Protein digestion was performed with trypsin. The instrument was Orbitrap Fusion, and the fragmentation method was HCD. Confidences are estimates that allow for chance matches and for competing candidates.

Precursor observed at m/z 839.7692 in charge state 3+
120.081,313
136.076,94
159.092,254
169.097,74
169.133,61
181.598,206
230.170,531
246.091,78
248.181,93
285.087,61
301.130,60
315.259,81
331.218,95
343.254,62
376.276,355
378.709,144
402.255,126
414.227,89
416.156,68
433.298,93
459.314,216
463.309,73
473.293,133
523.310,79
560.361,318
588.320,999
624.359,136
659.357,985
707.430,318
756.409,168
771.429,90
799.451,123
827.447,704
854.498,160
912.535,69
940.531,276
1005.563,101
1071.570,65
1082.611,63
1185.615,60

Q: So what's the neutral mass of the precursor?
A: 2516.286 Da, calculated as (m/z − 1.00728) × 3.

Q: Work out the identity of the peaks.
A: 376.28 (y1 +K(tmt)), 523.31 (y2 +M(ox)), 624.36 (y3 +T), 771.43 (y4 +F), 331.22 (b1 +(tmt)-T), 402.26 (b2 +A), 473.29 (b3 +A), 588.32 (b4 +D), 659.36 (b5 +A), 756.41 (b6 +P), 827.45 (b7 +A), 940.53 (b8 +I), 1071.57 (b9 +M), 1185.62 (b10 +N), 459.31 (y2-CH4SO), 560.36 (y3-CH4SO), 707.43 (y4-CH4SO), 854.50 (y5-CH4SO), 1082.61 (y7-CH4SO), 799.45 (a7), 912.54 (a8), 169.10 (AP internal), 246.09 (MN internal), 301.13 (NW internal), 416.16 (NWD internal), 120.08 (Imm-F), 159.09 (Imm-W), 230.17 (tag ion)

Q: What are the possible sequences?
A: (tmt)-TAADAPAIMNWDLFFTM(ox)K(tmt) (99%)

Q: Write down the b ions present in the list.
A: b1, b2, b3, b4, b5, b6, b7, b8, b9 and b10.

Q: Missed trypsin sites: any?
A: Zero missed sites.

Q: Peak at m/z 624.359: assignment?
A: The m/z 624.359 peak is y3, meaning the last 3 residues (TMK), charge 1+.